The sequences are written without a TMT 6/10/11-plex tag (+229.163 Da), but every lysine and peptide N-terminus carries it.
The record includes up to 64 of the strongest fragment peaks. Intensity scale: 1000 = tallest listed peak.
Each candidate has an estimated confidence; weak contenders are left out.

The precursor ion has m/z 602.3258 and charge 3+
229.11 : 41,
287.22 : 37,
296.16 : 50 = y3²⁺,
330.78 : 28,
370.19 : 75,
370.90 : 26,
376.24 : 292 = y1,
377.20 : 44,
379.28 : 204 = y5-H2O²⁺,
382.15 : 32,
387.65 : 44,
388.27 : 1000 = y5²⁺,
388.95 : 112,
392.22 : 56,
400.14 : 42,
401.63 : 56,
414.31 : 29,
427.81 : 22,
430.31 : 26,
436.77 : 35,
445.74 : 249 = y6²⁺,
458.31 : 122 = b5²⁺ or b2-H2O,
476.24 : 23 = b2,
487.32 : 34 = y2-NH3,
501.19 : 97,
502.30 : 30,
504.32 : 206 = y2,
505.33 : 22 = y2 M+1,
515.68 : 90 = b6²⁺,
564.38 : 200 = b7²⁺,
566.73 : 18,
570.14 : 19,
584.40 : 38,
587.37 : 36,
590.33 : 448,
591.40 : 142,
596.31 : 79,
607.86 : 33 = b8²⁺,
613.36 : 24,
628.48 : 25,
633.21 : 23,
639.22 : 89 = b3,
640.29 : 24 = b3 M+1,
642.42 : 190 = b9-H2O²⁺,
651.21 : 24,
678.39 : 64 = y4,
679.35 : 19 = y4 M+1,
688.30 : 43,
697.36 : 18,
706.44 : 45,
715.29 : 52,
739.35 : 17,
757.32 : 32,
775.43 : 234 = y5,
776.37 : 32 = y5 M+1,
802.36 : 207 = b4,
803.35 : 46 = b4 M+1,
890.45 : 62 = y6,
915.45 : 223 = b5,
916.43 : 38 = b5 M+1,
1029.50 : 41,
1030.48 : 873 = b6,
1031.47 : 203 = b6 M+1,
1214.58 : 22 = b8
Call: M(ox)VYYLDPSSQK
ID confidence: 0.99
Lower-ranked matches: none
Mods: oxidation on M1
Formula: C76[13C]8H131N15[15N]2O24S
Error: +4.0 ppm
Backbone bonds with an ion: 9 of 10
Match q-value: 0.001
Protein's organism: Homo sapiens
Precursor neutral mass: 1803.956 Da

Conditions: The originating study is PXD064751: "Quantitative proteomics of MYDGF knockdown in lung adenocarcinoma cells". The sample originates from Homo sapiens. Proteolytic enzyme: trypsin. Note that the data were acquired on Orbitrap Fusion Lumos with CID fragmentation. Fragment masses are of low resolution, good to about 0.5 m/z.